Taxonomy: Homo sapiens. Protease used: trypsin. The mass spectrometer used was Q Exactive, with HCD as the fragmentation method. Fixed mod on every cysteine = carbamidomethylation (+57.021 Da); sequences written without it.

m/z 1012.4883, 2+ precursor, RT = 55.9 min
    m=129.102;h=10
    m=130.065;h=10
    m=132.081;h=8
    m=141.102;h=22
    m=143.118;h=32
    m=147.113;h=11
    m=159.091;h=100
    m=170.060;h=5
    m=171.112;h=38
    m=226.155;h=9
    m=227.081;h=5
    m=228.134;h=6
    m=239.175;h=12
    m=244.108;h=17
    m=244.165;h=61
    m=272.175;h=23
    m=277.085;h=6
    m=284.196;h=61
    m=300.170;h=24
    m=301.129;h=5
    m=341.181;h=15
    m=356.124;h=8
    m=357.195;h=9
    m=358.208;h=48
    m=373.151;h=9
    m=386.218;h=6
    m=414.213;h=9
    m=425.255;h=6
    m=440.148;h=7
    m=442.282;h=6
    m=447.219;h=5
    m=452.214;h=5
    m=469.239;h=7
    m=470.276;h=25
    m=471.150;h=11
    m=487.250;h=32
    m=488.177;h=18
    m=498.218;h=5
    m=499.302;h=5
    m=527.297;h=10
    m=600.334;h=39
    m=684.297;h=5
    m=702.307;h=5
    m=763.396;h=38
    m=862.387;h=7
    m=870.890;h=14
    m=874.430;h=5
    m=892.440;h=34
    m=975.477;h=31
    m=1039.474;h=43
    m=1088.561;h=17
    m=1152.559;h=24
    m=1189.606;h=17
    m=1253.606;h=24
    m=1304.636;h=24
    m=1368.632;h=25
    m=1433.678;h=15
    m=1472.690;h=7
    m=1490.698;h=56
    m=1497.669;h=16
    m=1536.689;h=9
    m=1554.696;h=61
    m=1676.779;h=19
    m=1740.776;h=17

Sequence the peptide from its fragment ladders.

The precursor's neutral mass is 2022.962 Da, given m/z 1012.4883 and charge 2+.

The y-ion series, read from the C-terminus, with a start of 19.018 (water plus a proton):
y1 147.113: +128.095 = K
y2 244.165: +97.052 = P
y3 358.208: +114.043 = N
y4 487.250: +129.042 = E
y5 600.334: +113.084 = L/I
y6 763.396: +163.062 = Y
y7 892.440: +129.044 = E
y8 1039.474: +147.034 = M(+15.99)
y9 1152.559: +113.085 = L/I
y10 1253.606: +101.047 = T
y11 1368.632: +115.026 = D
y12 1497.669: +129.037 = E
y13 1554.696: +57.027 = G
y14 1740.776: +186.080 = W
Step from the last y ion to MH+: 283.19 = a stretch of undetermined residues

b series, read from the N-terminus, starting from a proton (1.007):
b2 171.112: +170.105 = possibly A + V, or G + L/I
b3 284.196: +113.084 = L/I
b4 470.276: +186.080 = W
b5 527.297: +57.021 = G

What the steps support is {170.105}LWGEDTLM[Oxidation]EYLENPK; they leave the rest open. L = Leu or Ile.

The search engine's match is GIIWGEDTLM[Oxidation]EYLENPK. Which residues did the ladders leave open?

GI accounts for the 170.105 gap (calc. 170.106).
Its calculated mass is 2022.961 Da, and the precursor gives 2022.962.

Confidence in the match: 0.99
What each peak is: 147.113 -> y1, 244.165 -> y2, 358.208 -> y3, 487.250 -> y4, 600.334 -> y5, 763.396 -> y6, 892.440 -> y7, 1039.474 -> y8, 1152.559 -> y9, 1253.606 -> y10, 1368.632 -> y11, 1497.669 -> y12, 1554.696 -> y13, 1740.776 -> y14, 870.890 -> y14++, 171.112 -> b2, 284.196 -> b3, 470.276 -> b4, 527.297 -> b5, 129.102 -> y1-H2O, 226.155 -> y2-H2O, 341.181 -> y3-NH3, 469.239 -> y4-H2O, 874.430 -> y7-H2O, 975.477 -> y8-CH4SO, 1088.561 -> y9-CH4SO, 1189.606 -> y10-CH4SO, 1304.636 -> y11-CH4SO, 1433.678 -> y12-CH4SO, 1490.698 -> y13-CH4SO, 1536.689 -> y13-H2O, 1676.779 -> y14-CH4SO, 143.118 -> a2, 442.282 -> a4, 499.302 -> a5, 244.108 -> WG internal, 272.175 -> IW-CO internal, 277.085 -> M[Oxidation]E internal, 300.170 -> IW internal, 373.151 -> WGE internal, 440.148 -> M[Oxidation]EY internal, 488.177 -> WGED internal, 159.091 -> imm W